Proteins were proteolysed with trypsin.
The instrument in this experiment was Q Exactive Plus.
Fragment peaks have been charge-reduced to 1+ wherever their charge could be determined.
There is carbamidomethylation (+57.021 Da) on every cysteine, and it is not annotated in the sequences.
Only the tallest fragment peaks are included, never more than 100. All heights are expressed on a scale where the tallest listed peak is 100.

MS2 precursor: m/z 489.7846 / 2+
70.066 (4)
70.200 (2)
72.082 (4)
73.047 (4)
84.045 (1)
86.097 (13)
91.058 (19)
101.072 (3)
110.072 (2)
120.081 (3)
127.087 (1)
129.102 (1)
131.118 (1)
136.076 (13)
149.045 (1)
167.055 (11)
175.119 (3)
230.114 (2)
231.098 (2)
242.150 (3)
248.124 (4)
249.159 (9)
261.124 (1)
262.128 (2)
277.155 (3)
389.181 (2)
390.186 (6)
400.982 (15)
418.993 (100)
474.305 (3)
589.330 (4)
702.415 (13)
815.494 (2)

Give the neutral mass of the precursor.
977.555 Da; that is (m/z − 1.00728) times 2.

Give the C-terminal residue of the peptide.
Arginine (R)

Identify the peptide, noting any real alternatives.
YLLDVSLR
ID confidence: 0.99

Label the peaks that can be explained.
y1+ = 175.12 | y4+ = 474.31 | y5+ = 589.33 | y6+ = 702.42 | y7+ = 815.49 | b2+ = 277.16 | a2+ = 249.16 | immonium V = 72.08 | immonium L/I = 86.10 | immonium Y = 136.08

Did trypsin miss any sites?
None were missed.

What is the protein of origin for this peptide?
O-methyltransferase (ALP65_03221, A0A072ZMF1), residues 15 to 22; the same sequence is also encoded elsewhere (other genes: 2).

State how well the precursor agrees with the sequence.
The calculated value is m/z 489.7846, and the resulting error is +0.1 ppm.

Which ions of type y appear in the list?
y1, y4, y5, y6 and y7.